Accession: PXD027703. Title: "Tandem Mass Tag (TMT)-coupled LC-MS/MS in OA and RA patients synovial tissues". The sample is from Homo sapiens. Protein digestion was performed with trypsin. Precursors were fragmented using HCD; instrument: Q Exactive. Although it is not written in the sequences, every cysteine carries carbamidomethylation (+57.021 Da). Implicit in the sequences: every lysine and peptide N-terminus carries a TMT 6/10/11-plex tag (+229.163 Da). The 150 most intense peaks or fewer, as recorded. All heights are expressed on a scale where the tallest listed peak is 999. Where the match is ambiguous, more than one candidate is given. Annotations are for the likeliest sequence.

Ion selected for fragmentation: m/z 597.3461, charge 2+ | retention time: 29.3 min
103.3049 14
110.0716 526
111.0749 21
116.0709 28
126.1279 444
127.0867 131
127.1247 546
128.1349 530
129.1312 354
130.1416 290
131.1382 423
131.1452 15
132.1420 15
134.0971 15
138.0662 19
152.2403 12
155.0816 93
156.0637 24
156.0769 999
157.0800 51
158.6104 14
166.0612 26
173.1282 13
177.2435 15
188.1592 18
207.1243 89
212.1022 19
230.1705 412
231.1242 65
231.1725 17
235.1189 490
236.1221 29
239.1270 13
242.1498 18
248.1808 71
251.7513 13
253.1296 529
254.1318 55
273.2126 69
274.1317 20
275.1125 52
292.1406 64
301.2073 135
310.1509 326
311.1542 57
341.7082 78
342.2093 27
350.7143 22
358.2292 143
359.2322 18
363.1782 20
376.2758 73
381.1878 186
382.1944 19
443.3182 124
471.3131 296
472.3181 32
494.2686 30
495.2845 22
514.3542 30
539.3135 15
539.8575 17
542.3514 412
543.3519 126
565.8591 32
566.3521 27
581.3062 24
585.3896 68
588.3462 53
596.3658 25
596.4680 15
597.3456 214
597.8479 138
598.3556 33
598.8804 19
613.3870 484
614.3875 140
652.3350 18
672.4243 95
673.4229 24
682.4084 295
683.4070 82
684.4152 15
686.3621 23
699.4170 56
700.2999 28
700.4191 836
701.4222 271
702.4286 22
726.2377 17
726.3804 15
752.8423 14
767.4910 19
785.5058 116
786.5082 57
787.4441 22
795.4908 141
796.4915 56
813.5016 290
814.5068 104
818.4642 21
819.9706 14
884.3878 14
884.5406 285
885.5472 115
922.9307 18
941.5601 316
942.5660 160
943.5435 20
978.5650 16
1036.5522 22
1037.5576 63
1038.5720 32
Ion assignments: 156.0769 (y1), 253.1296 (y2), 310.1509 (y3), 381.1878 (y4), 494.2686 (y5), 581.3062 (y6), 652.3350 (y7), 301.2073 (b1), 358.2292 (b2), 471.3131 (b3), 542.3514 (b4), 613.3870 (b5), 700.4191 (b6), 813.5016 (b7), 884.5406 (b8), 941.5601 (b9), 138.0662 (y1-H2O), 235.1189 (y2-H2O), 292.1406 (y3-H2O), 363.1782 (y4-H2O), 682.4084 (b6-H2O), 795.4908 (b7-H2O), 273.2126 (a1), 443.3182 (a3), 514.3542 (a4), 585.3896 (a5), 672.4243 (a6), 785.5058 (a7), 588.3462 (prec-H2O++), 597.3456 (prec++), 127.0867 (int GP-CO), 155.0816 (int GP), 242.1498 (int GLA), 110.0716 (imm H), 230.1705 (cleaved tag), 126.1279 (tag reporter), 127.1247 (tag reporter), 128.1349 (tag reporter), 129.1312 (tag reporter), 130.1416 (tag reporter), 131.1382 (tag reporter), 131.1452 (tag reporter), 111.0749 (imm H M+1), 132.1420 (tag reporter M+1), 157.0800 (y1 M+1), 231.1725 (cleaved tag M+1), 236.1221 (y2-H2O M+1), 254.1318 (y2 M+1), 311.1542 (y3 M+1), 359.2322 (b2 M+1), 382.1944 (y4 M+1), 472.3181 (b3 M+1), 543.3519 (b4 M+1), 597.8479 (prec++ M+1), 614.3875 (b5 M+1), 673.4229 (a6 M+1), 683.4070 (b6-H2O M+1), 684.4152 (b6-H2O M+2), 701.4222 (b6 M+1), 702.4286 (b6 M+2), 786.5082 (a7 M+1), 796.4915 (b7-H2O M+1), 814.5068 (b7 M+1), 885.5472 (b8 M+1), 942.5660 (b9 M+1)
Match: AGLAASLAGPH - 99%
Mods: only the fixed ones | Calculated mass: 1192.6767 Da | Precursor mass error: +0.8 ppm | Intensity explained: 90% | Protein match: Extracellular superoxide dismutase [Cu-Zn] (SOD3, P08294) | Position in protein: 161-171 | Specificity: one end was not made by the enzyme | Order not shown by the fragments: none